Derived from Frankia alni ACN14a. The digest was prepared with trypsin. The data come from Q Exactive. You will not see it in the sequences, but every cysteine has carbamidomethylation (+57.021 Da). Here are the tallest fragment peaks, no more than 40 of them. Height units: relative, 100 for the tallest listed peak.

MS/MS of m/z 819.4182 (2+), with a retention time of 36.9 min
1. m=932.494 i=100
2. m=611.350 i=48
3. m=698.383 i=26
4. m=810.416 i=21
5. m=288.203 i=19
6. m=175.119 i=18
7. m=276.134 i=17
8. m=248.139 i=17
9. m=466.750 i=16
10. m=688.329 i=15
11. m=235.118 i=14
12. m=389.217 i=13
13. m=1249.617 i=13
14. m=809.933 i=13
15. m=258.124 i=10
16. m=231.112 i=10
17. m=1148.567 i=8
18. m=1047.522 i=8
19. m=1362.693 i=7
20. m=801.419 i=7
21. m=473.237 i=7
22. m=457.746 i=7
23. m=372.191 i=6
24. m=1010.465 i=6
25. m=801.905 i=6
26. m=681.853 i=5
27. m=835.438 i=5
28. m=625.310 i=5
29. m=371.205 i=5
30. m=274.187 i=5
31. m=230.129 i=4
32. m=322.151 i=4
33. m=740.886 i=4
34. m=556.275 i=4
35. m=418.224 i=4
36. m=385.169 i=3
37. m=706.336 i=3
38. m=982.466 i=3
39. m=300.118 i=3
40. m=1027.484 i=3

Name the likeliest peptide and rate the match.
QFLTTDPHSPPELR, almost certain, 99%

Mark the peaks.
y1 (175.12); internal-PH (235.12); a2 (248.14); b2-18 (258.12); b2 (276.13); y2 (288.20); internal-PHS (322.15); b3-18 (371.21); b3-17 (372.19); b3 (389.22); y7(2+) (418.22); y8-18(2+) (457.75); y8(2+) (466.75); b4-17 (473.24); y5 (611.35); y11(2+) (625.31); y12(2+) (681.85); b6-18 (688.33); y6 (698.38); b6 (706.34); p-18(2+) (810.42); y7 (835.44); y8 (932.49); b9-17 (1010.47); b9 (1027.48); y9 (1047.52); y10 (1148.57); y11 (1249.62); y12 (1362.69)

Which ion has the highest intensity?
mz=932.494; ion=y8; description=the last 8 residues (PHSPPELR), charge 1+